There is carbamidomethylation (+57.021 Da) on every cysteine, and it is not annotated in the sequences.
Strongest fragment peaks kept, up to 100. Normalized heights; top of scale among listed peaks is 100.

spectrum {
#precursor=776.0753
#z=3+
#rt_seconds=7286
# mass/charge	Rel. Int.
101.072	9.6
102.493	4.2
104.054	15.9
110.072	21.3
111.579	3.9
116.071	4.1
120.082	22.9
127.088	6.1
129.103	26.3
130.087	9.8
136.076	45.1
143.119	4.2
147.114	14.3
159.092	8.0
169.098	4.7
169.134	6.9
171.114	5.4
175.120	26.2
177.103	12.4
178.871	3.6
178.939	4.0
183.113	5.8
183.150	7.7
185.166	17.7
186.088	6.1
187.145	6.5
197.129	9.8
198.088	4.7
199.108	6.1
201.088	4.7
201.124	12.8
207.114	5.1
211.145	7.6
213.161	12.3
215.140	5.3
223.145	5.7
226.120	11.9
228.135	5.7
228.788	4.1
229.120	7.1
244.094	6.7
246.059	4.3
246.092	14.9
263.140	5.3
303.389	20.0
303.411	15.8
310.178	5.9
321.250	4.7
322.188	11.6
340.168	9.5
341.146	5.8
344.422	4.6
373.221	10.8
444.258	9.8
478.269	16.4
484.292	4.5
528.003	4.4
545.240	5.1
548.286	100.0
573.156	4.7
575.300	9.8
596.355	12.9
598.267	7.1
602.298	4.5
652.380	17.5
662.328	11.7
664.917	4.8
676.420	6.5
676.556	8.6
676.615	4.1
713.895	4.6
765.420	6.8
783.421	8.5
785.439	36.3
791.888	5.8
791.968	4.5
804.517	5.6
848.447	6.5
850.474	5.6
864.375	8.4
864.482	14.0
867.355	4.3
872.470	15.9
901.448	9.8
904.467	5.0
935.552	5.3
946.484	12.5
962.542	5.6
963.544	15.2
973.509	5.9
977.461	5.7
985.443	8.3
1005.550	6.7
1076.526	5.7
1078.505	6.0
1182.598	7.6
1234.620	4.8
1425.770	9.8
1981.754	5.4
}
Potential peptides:
* MNIKDAEVPVEHVVSSLPAYK	very strong
Mods: none
Theoretical neutral mass: 2325.2039 Da
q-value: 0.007
Organism: Drosophila melanogaster
Observed mass: 2325.204 Da
Fragment matches: M immonium = 104.054 | H immonium = 110.072 | y1-H2O = 129.103 | y1-NH3 = 130.087 | Y immonium = 136.076 | y1 = 147.114 | b2 = 246.092 | y2 = 310.178 | y4 = 478.269 | b5 = 602.298 | y7 = 765.420 | y8 = 864.482 | b8 = 901.448 | y9 = 963.544 | b18²⁺ = 973.509 | y13 = 1425.770

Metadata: Sample organism: Drosophila melanogaster. The proteins were cleaved with trypsin. Tandem mass spectra were obtained by HCD.